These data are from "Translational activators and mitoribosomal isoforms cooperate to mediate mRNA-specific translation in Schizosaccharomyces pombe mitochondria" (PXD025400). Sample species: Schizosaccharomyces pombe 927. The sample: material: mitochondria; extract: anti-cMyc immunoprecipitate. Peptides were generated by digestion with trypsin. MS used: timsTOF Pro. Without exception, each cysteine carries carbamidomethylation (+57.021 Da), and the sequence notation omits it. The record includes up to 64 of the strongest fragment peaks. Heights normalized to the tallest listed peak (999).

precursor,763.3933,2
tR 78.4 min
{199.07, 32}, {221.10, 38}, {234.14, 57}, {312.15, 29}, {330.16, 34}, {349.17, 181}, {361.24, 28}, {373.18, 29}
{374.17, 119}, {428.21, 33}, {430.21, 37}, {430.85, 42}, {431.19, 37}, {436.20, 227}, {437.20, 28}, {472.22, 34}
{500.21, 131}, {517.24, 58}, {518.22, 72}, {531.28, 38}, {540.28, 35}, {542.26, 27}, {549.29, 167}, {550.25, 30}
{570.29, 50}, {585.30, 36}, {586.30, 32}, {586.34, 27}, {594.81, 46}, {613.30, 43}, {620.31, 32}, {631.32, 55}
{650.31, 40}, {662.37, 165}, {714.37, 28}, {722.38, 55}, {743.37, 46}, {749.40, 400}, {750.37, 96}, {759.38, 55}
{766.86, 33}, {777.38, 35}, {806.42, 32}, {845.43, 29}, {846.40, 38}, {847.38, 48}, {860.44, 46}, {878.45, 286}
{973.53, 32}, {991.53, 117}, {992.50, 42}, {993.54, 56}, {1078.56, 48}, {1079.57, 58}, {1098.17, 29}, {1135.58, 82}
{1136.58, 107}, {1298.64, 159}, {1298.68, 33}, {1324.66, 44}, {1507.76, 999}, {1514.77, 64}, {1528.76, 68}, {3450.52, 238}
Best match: QVYGSLESLISDSK
Confidence: almost certain, 99%
Other possibilities: none close
Molecular formula: C66H108N16O25
Matched intensity: 50%
Cleavages seen: 11 of 13
Source protein: Metaxin-like protein C409.19c (SPBC409.19c, Q9UUA5)
Organism: Schizosaccharomyces pombe
Order not fixed by the main ion series: Q1-V2, S13-K14
Fragment assignments: 234.14 is y2; 349.17 is y3; 373.18 is b3-H2O; 374.17 is b3-NH3; 430.21 is b4-H2O; 431.19 is b4-NH3; 436.20 is y4; 517.24 is b5-H2O; 518.22 is b5-NH3; 531.28 is y5-H2O; 549.29 is y5; 631.32 is b6-NH3; 662.37 is y6; 749.40 is y7; 759.38 is b7-H2O; 777.38 is b7; 846.40 is b8-H2O; 847.38 is b8-NH3; 860.44 is y8-H2O; 878.45 is y8; 973.53 is y9-H2O; 991.53 is y9; 1078.56 is y10; 1079.57 is y10 13C; 1135.58 is y11; 1136.58 is y11 13C; 1298.64 is y12